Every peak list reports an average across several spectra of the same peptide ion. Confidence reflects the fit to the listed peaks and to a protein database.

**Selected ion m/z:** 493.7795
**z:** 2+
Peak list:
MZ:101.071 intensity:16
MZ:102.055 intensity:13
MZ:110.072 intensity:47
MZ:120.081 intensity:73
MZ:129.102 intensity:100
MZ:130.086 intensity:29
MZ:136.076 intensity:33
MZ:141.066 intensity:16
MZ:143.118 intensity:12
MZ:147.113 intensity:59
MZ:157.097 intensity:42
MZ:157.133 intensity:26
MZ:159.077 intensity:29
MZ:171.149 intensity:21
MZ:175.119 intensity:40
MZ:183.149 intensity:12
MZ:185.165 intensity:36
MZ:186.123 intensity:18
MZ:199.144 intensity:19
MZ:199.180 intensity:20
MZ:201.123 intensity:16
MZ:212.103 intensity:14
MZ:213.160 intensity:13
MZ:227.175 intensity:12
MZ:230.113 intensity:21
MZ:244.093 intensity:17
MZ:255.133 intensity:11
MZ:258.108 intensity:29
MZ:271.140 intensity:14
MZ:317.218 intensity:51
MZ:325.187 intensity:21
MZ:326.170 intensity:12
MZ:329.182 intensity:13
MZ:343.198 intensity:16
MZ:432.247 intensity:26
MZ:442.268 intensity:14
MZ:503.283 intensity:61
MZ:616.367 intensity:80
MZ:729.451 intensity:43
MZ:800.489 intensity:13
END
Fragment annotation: y1 = 147.113, y3 = 317.218, y4 = 432.247, y5 = 503.283, y6 = 616.367, y7 = 729.451, y8 = 800.489, b3 = 258.108, y1-H2O = 129.102, y1-NH3 = 130.086, a2 = 159.077, a3 = 230.113, int(ADG) = 244.093
Sequence: AN(deam)ALLADGLK
Confidence: very high, 99%
PTMs: deamidation on N2 | Elemental formula: C43H75N11O15 | Theoretical neutral mass: 985.5444 Da | Share of listed intensity explained: 48% | Taxon: Escherichia coli | Order not shown by the fragments: A1-N2, G8-L9

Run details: The biological source of the sample is Escherichia coli. Fragmentation was done with HCD.